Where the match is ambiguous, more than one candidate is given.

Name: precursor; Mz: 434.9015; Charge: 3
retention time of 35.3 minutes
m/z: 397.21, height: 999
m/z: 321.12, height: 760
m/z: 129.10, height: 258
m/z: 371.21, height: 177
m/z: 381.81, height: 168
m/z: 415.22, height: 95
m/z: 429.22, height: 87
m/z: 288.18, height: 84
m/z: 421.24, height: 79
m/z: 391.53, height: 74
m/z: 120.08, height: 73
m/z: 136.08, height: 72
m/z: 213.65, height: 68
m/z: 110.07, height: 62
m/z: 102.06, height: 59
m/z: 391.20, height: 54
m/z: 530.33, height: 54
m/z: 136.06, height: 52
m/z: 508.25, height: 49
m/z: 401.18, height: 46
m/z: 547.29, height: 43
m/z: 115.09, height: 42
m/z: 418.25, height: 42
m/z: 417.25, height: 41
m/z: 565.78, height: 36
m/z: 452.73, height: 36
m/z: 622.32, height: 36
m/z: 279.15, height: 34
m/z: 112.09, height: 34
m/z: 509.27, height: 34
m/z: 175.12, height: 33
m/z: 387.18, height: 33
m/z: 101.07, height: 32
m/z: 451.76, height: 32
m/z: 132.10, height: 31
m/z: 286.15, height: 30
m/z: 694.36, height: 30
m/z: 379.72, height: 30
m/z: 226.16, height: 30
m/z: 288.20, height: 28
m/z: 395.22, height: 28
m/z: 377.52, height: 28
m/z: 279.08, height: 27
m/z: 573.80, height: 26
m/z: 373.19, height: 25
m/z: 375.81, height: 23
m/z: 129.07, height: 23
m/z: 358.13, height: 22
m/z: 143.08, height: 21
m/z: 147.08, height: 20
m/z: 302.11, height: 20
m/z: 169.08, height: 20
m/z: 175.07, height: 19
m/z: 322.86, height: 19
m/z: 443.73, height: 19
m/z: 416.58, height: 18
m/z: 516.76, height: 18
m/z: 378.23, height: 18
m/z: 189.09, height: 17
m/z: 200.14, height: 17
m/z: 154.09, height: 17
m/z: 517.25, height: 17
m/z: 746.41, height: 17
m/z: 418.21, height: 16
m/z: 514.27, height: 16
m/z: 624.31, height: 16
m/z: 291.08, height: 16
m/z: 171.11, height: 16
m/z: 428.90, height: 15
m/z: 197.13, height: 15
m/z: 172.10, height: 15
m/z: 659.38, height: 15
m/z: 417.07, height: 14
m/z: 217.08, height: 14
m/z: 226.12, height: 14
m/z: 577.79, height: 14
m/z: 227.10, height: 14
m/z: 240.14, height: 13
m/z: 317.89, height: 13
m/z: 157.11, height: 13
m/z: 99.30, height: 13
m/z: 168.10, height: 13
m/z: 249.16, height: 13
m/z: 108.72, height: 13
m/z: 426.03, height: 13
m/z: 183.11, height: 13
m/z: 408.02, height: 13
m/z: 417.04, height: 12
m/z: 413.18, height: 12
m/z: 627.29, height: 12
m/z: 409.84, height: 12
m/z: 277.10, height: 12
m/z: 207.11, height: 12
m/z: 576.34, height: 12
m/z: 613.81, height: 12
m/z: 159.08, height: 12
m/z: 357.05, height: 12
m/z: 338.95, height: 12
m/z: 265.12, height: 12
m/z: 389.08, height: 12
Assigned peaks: Imm-E at 102.06 | Imm-R-NH3 at 112.09 | y1 at 132.10 | b4²⁺ at 279.15 | b2 at 286.15 | y2 at 288.20 | a3 at 373.19 | b6²⁺ at 387.18 | b3 at 401.18 | y3 at 417.25 | prec-H2O³⁺ at 428.90 | prec-NH3³⁺ at 429.22 | b7²⁺ at 443.73 | y7²⁺ at 451.76 | b8²⁺ at 508.25 | y8²⁺ at 509.27 | y4 at 530.33 | y9²⁺ at 573.80 | b9-NH3²⁺ at 577.79 | b5-NH3 at 627.29 | y5 at 659.38 | y6 at 746.41
Putative peptide: REDRSEIERL
Conf.: high, 90%
PTMs: none
Molecular formula: C52H91N19O20
Error: +10.6 ppm
Matched intensity: 15%
Backbone bonds with an ion: 9 of 9
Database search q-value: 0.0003
Protein: Centrosomal protein of 63 kDa (CEP63, Q96MT8)
Residues: 133-142
Protein's organism: Homo sapiens
Precursor neutral mass: 1301.683 Da

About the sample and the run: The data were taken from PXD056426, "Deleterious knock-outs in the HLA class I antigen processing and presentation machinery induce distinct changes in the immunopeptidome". This one is from Homo sapiens. The sample: strain: HAP1; material: cultured cells; extract: HLA class I immunopeptides (W6/32 immunoprecipitation). The peptides under study were measured in the absence of a protease digestion step. Fragmentation by HCD; spectra measured on Q Exactive HF.